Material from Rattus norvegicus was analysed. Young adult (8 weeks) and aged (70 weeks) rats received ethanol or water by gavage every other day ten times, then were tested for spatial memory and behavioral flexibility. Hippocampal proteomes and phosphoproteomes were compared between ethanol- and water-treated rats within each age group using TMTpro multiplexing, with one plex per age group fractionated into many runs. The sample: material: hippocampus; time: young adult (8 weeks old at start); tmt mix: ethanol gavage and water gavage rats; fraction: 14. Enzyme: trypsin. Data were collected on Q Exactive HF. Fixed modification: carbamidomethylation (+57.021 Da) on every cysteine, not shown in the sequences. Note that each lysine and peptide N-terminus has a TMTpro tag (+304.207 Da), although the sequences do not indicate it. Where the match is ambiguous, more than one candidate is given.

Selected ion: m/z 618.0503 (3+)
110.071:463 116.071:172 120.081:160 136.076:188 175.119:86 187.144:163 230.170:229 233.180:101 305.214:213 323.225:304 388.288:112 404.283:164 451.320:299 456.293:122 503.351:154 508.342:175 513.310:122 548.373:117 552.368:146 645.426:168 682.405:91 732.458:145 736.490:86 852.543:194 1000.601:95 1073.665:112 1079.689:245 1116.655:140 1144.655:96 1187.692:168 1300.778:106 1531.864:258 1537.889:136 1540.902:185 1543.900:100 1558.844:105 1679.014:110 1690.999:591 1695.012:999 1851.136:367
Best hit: KDYTALTK
Confidence: confident
PTMs: only the fixed ones | Formula: C66[13C]21H145N13[15N]6O23 | Calculated monoisotopic mass: 1851.1287 Da | Bond coverage: 5 of 7 | Taxon: Rattus norvegicus | Measured neutral mass: 1851.129 Da | Residues the ladder does not order: K1-D2, Y3-T4
Fragment assignments: 451.320 y(1), 552.368 y(2), 736.490 y(4), 1000.601 y(6), 852.543 b(2), 1116.655 b(4), 1187.692 b(5), 1300.778 b(6), 136.076 Imm-Y, 305.214 cleaved tag